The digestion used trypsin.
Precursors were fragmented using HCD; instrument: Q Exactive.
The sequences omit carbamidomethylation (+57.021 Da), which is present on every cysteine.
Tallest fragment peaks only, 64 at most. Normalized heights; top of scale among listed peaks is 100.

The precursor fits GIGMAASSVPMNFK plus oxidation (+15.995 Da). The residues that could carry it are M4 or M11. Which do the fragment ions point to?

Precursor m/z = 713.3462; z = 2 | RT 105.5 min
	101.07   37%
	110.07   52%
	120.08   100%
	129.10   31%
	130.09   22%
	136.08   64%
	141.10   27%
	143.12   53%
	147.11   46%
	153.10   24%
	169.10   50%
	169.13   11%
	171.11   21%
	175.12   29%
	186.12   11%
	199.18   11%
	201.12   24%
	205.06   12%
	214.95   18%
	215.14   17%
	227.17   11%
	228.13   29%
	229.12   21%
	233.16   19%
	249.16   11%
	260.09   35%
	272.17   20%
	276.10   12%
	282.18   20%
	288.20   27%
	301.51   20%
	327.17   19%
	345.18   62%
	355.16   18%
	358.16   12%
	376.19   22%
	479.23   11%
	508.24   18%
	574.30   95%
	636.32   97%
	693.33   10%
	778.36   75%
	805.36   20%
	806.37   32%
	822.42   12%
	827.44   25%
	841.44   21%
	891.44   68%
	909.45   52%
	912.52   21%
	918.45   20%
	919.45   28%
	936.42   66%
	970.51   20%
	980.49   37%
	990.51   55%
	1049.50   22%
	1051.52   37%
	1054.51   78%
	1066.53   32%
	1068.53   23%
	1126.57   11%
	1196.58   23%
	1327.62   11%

M4, not M11, is consistent with y5 at 636.32, y8 at 909.45 and y9 at 980.49. The modification is placed on M4, which gives GIGM[+15.9949]AASSVPMNFK.

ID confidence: almost certain
What each peak is: 147.11 y1 | 636.32 y5 | 822.42 y7 | 909.45 y8 | 980.49 y9 | 1051.52 y10 | 171.11 b2 | 228.13 b3 | 129.10 y1-H2O | 130.09 y1-NH3 | 891.44 y8-H2O | 153.10 b2-H2O | 143.12 a2 | 276.10 GM[+15.9949]A internal | 345.18 ASSV internal | 120.08 immonium F